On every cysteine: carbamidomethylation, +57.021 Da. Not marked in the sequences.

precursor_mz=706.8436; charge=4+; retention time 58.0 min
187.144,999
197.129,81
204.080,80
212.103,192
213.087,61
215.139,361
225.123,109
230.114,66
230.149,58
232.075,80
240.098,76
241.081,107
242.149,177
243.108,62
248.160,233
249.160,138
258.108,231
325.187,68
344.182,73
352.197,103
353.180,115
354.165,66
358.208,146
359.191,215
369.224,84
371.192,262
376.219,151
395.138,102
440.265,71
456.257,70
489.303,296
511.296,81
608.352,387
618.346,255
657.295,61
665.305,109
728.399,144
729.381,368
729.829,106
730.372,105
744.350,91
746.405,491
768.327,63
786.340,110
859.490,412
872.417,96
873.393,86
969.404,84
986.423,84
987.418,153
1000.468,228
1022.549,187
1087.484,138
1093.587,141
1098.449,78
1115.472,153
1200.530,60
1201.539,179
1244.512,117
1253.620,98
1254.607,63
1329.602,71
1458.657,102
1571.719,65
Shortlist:
- TLEEDRQQSNQELCAYIQELQTK (99%)
Mods: only the fixed ones; Bonds covered: 17 of 22; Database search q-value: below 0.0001; From protein: Uncharacterized protein (LMXM_32_2440, E9B483); Protein positions: 183-205; Taxon: Leishmania mexicana; Neutral mass: 2823.345 Da; Order not fixed by the main ion series: T1-L2, E4-R6, S9-N10, T22-K23
Peak labels: 187.144 (a2), 197.129 (b2-18), 204.080 (internal CA-28), 212.103 (internal QT-18), 215.139 (b2), 230.114 (internal QT), 230.149 (y2-18), 232.075 (internal CA), 240.098 (internal QE-18), 242.149 (internal IQ), 243.108 (internal NQ), 248.160 (y2), 258.108 (internal QE), 344.182 (b3), 353.180 (internal QEL-18), 358.208 (y3-18), 359.191 (y3-17), 371.192 (internal QEL), 376.219 (y3), 395.138 (internal CAY), 489.303 (y4), 618.346 (y5), 665.305 (b11(2+)), 728.399 (y6-18), 729.381 (y6-17), 729.829 (b12(2+)), 744.350 (b6), 746.405 (y6), 859.490 (y7), 872.417 (b7), 1000.468 (b8), 1022.549 (y8), 1093.587 (y9), 1201.539 (b10), 1253.620 (y10), 1329.602 (b11), 1458.657 (b12), 1571.719 (b13)

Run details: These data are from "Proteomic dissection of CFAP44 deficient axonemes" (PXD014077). Organism(s): Leishmania mexicana MHOM/GT/2001/U1103. Experimental condition: strain: MHOM/GT/2001/U1103 Cas9 T7; material: flagellar skeletons (axonemes) of promastigotes; genotype: parental (Cas9 T7); extract: detergent- and salt-insoluble flagellar skeleton fraction. Enzyme used for proteolysis: trypsin. Note that the data were acquired on Q Exactive with HCD fragmentation.